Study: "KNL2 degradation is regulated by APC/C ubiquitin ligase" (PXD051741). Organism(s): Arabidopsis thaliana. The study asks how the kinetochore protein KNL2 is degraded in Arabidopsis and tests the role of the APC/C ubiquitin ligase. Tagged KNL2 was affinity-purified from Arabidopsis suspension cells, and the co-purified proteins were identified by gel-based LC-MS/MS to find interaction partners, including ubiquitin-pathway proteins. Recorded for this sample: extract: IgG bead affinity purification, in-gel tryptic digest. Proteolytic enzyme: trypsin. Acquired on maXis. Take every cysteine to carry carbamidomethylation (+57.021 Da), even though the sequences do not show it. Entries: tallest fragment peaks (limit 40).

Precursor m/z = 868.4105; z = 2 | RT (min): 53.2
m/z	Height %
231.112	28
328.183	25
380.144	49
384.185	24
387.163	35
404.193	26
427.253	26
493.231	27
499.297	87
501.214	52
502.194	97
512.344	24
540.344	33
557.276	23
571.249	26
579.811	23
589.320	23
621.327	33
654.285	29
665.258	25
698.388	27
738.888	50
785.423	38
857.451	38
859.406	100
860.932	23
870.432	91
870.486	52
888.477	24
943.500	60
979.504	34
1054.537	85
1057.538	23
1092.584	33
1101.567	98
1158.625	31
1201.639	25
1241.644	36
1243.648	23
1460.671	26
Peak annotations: precursor-H2O²⁺ 859.406, b4-NH3 502.194, y8 1054.537, b4-H2O 501.214, b3-NH3 387.163, y5 698.388, b3 404.193, y11 1460.671, b5-NH3 665.258
Putative IDs:
1. QFQDYPCVFYQIK | high, 90%
Monoisotopic mass: 1734.8076 Da
Bonds covered: 4 of 12
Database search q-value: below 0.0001
Observed mass: 1734.806 Da